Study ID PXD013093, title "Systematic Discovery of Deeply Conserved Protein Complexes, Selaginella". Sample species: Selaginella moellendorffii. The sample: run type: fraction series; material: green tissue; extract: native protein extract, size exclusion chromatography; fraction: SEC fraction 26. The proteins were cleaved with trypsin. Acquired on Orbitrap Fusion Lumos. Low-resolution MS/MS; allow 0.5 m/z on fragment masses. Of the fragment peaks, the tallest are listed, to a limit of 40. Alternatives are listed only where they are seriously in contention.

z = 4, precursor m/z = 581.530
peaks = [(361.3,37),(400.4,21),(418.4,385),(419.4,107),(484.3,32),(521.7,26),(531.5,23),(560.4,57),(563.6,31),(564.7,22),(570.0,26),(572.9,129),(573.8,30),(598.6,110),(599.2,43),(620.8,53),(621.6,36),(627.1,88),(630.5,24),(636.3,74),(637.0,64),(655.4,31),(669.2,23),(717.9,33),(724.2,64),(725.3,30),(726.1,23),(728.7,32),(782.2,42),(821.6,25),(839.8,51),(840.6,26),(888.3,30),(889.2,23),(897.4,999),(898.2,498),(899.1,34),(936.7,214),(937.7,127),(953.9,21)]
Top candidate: GPDEDHAYNTHVLLDDLGSVR, probability 90%
Modified residues: none
Calculated monoisotopic mass: 2322.0877 Da
Backbone bonds with an ion: 3 of 20
Order not fixed by the main ion series: G1-D16, S19-R21
Ion assignments:
361.3 → y3
418.4 → y4
419.4 → y4 iso1
531.5 → y5
598.6 → b16^3+ or y16-NH3^3+
897.4 → b16^2+